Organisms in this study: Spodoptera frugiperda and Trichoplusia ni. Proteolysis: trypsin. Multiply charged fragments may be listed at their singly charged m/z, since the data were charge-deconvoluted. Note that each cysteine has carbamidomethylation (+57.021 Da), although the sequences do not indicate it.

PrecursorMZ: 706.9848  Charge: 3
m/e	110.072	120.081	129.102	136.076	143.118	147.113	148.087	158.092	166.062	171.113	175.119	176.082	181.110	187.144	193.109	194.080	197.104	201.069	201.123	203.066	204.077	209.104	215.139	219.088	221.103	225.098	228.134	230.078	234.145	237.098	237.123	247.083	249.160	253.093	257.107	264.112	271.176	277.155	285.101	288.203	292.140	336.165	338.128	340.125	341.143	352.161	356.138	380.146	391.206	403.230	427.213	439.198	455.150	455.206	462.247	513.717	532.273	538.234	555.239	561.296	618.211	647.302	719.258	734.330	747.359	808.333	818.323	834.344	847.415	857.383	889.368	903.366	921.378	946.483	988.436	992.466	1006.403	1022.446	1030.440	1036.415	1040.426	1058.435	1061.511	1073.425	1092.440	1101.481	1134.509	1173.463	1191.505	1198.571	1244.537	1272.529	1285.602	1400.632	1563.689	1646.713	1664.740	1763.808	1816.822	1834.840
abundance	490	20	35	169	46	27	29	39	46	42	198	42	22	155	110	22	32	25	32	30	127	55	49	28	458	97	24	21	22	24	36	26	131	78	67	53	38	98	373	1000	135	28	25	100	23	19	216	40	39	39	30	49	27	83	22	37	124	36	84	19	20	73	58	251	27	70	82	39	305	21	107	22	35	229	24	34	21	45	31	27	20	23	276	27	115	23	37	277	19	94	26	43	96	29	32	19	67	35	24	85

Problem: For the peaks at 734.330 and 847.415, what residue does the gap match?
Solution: The distance between the peaks is 113.085, which fits the residue mass of leucine or isoleucine (L/I), 113.084.

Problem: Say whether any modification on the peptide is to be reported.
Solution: Yes, the peptide bears oxidation on M1.

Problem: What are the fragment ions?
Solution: 110.072 imm H, 136.076 imm Y, 143.118 int AV-CO, 158.092 y1-NH3, 171.113 int AV, 175.119 y1, 181.110 int HA-CO, 197.104 int SH-CO, 201.123 int VT, 203.066 int DS, 209.104 int HA, 221.103 b2-CH4SO, 225.098 int SH, 253.093 int HD, 257.107 a2, 271.176 y2-NH3, 285.101 b2, 288.203 y2, 292.140 b3-CH4SO, 338.128 b3-H2O, 340.125 int DSH, 352.161 int HDV, 356.138 b3, 380.146 int TYD, 391.206 b4-CH4SO, 403.230 y3, 427.213 a4, 439.198 int SHDV, 455.150 int DSHD, 455.206 b4, 532.273 y4, 647.302 y5, 734.330 y6, 834.344 b7, 847.415 y7, 857.383 b8-CH4SO, 903.366 b8-H2O, 921.378 b8, 946.483 y8, 1030.440 a9, 1040.426 b9-H2O, 1058.435 b9, 1061.511 y9, 1173.463 b10, 1198.571 y10, 1244.537 a11, 1272.529 b11, 1285.602 y11, 1400.632 y12, 1563.689 y13, 1664.740 y14, 1763.808 y15, 1816.822 y16-H2O, 1834.840 y16

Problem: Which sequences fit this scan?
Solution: M[Oxidation]HAVTYDSHDVLSDEDLR [very strong, 99%]

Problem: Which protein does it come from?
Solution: Glutaredoxin-related protein 5, mitochondrial (LOC118267394, A0A2H1W1M9, Spodoptera frugiperda), residues 67 to 84.

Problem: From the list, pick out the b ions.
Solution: b2, b3, b4, b7, b8, b9, b10 and b11.

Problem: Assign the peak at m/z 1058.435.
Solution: m/z 1058.435 is identified as b9, representing the first 9 residues (MHAVTYDSH), charge 1+.